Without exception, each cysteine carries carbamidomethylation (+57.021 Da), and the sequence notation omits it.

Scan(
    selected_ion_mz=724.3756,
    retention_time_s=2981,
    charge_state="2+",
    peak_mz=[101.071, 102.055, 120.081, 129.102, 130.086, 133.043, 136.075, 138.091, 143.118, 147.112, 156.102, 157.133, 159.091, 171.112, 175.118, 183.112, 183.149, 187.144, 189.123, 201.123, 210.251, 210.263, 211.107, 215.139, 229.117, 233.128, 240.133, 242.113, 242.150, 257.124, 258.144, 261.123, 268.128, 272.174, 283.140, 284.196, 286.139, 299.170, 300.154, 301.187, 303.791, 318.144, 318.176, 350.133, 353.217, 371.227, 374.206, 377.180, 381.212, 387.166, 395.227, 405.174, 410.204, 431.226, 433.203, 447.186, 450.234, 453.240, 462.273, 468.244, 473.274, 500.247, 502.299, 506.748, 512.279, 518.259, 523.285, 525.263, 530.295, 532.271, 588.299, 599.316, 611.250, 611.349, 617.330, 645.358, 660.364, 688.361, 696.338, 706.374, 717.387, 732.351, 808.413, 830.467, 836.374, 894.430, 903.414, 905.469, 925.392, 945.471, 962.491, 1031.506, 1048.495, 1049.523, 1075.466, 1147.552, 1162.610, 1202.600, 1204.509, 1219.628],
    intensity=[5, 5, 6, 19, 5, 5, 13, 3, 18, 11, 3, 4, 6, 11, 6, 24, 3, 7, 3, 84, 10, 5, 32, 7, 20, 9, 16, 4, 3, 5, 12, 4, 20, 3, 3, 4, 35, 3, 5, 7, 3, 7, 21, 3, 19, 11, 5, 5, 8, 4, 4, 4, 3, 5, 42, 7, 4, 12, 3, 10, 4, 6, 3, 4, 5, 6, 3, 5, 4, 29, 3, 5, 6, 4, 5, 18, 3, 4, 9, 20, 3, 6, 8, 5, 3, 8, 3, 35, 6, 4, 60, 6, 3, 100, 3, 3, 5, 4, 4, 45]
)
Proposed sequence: EVGLSGPYLVDGNK
Match probability: 99%
Mods: none
Chemical formula: C64H102N16O22
Bonds covered: 11 of 13
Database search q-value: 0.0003
Measured neutral mass: 1446.737 Da
Fragment matches:
a1: 102.055
y1-18: 129.102
y1-17: 130.086
imm. Y: 136.075
GL-28 internal: 143.118
y1: 147.112
GL internal: 171.112
a2: 201.123
b2-18: 211.107
b2: 229.117
PY-28 internal: 233.128
SGP internal: 242.113
a3: 258.144
PY internal: 261.123
b3-18: 268.128
b3: 286.139
GPY internal: 318.144
y3: 318.176
PYL internal: 374.206
b4-18: 381.212
SGPY internal: 405.174
GPYL internal: 431.226
y4: 433.203
y8(2+): 453.240
b5-18: 468.244
PYLV internal: 473.274
y10(2+): 525.263
y5: 532.271
PYLVD internal: 588.299
y6: 645.358
y7: 808.413
y8: 905.469
y9-17: 945.471
y9: 962.491
y10-18: 1031.506
y10: 1049.523
y11: 1162.610
y12-17: 1202.600
y12: 1219.628

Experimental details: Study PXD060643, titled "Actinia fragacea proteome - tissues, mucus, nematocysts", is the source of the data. organism=Actinia fragacea. Sample conditions: material: nematocysts; extract: SDT buffer protein extract, trypsin digest. Protein cleavage by trypsin. For these measurements the instrument was Q Exactive HF.